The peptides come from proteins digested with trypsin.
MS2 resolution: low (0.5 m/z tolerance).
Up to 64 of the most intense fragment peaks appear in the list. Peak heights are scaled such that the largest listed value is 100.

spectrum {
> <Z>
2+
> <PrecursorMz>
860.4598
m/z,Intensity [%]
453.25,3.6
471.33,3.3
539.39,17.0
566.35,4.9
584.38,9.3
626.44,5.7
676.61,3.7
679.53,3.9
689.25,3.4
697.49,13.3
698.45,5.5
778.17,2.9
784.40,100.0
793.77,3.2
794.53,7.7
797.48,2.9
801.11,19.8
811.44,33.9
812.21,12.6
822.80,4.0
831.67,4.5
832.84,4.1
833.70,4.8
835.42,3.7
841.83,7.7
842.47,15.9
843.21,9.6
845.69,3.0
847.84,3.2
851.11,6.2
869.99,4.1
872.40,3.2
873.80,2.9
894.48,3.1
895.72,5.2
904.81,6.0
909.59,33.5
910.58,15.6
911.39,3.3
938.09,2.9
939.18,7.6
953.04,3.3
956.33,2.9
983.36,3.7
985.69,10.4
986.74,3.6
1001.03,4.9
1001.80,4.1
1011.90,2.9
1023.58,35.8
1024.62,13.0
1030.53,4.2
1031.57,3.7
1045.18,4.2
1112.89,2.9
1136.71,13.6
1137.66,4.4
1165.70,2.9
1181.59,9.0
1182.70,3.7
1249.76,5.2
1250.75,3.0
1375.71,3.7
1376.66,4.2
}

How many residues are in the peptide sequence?
Residue count: 16.

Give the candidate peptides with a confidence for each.
EDLLLINPDASPPVAR, firm

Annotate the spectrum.
y_5 (539.39), y_6 (626.44), y_9 (909.59), y_10 (1023.58), y_11 (1136.71), y_12 (1249.76), b_4 (471.33), b_5 (584.38), b_7 (811.44), b_11 (1181.59), b_13 (1375.71), b_4-H2O (453.25), b_5-H2O (566.35), y_7 or b_6 (697.49), y_9 isotope (910.58), y_10 isotope (1024.62), y_11 isotope (1137.66), b_11 isotope (1182.70)

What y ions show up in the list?
y5, y6, y9, y10, y11 and y12.

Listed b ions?
b4, b5, b7, b11 and b13.

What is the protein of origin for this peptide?
Translation initiation factor IF-3 (CHLRE_01g001550v5, A0A2K3E4Q0), residues 333 to 348.

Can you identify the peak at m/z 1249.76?
The ion observed at m/z 1249.76 is y_12. It represents the last 12 residues (LINPDASPPVAR), charge 1+.